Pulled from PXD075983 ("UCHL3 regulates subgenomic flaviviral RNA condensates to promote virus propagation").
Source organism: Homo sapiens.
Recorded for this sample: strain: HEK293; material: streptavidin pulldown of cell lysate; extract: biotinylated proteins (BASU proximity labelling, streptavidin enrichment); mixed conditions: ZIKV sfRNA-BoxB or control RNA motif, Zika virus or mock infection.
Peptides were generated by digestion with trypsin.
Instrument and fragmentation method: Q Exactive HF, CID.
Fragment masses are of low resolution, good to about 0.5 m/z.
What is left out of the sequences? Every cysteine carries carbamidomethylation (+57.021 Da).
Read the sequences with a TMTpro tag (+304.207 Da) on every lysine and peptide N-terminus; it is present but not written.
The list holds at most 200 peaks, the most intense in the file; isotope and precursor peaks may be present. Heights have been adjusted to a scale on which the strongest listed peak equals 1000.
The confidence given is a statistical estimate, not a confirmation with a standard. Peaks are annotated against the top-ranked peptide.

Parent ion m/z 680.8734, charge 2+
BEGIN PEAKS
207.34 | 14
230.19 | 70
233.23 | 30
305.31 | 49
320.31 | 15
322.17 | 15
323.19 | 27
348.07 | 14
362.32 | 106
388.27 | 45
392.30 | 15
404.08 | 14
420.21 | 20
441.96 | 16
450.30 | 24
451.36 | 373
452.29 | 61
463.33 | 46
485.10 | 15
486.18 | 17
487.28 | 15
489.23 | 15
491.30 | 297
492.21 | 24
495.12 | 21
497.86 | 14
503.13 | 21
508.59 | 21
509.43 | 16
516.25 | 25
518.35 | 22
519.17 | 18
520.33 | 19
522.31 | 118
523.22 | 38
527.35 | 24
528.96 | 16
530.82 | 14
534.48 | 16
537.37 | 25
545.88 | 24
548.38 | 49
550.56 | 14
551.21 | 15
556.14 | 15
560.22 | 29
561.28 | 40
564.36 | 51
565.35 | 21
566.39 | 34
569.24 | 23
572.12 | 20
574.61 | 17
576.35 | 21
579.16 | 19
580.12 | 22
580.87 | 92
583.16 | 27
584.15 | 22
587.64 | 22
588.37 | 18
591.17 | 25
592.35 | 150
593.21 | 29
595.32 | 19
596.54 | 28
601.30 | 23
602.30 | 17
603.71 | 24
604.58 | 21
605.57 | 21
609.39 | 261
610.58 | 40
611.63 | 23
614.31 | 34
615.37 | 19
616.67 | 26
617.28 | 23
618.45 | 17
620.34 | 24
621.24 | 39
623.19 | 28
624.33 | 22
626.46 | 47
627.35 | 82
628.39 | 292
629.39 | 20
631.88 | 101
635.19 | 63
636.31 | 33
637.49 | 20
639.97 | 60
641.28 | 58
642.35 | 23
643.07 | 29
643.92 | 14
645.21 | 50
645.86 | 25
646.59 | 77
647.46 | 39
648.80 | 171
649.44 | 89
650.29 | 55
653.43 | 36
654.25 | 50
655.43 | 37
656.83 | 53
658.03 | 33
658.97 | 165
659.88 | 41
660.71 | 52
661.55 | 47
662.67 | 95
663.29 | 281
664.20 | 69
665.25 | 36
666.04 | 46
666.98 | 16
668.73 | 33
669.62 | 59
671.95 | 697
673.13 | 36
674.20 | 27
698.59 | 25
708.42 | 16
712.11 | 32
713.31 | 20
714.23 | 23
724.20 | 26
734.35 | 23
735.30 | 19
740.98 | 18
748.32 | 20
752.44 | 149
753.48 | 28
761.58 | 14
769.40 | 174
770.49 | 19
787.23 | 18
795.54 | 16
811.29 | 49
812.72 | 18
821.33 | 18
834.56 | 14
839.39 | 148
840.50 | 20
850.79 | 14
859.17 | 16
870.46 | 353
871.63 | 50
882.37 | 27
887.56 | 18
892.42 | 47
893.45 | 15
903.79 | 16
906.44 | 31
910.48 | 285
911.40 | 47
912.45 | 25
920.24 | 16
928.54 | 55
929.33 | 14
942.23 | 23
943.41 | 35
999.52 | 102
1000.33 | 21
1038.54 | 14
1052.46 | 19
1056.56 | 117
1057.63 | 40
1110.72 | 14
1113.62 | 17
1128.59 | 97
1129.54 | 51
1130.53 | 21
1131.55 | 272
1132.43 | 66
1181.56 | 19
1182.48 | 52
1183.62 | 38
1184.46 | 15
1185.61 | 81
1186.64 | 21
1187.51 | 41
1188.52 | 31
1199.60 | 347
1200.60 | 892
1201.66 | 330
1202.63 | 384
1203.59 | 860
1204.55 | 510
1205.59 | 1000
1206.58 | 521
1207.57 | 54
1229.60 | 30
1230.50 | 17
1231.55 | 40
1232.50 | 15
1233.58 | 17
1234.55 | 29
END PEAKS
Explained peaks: b1+ = 362.32 | y1+ = 451.36 | y1+ M+1 = 452.29 | a2+ = 463.33 | b2+ = 491.30 | b2+ M+1 = 492.21 | y2+ = 522.31 | y2+ M+1 = 523.22 | a3+ = 564.36 | b3+ = 592.35 | b3+ M+1 = 593.21 | y3+ = 609.39 | y3+ M+1 = 610.58 | precursor-H2O++ = 671.95 | b4-H2O+ = 734.35 | b4+ or y4-NH3+ = 752.44 | y4+ = 769.40 | y4+ M+1 = 770.49 | b5+ = 839.39 | b5+ M+1 = 840.50 | y5+ = 870.46 | y5+ M+1 = 871.63 | b6-H2O+ = 892.42 | b6-H2O+ M+1 = 893.45 | b6+ = 910.48 | b6+ M+1 = 911.40 | y6+ = 999.52 | y6+ M+1 = 1000.33
Candidates, best first: {"GETCSAK": 0.99}
Mods: only the fixed ones | Formula: C44[13C]14H99N11[15N]4O19S | Calculated mass: 1359.7313 Da | Intensity explained: 25% | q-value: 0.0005 | Species: Homo sapiens | Measured neutral mass: 1359.732 Da | Stretches of unproven order: none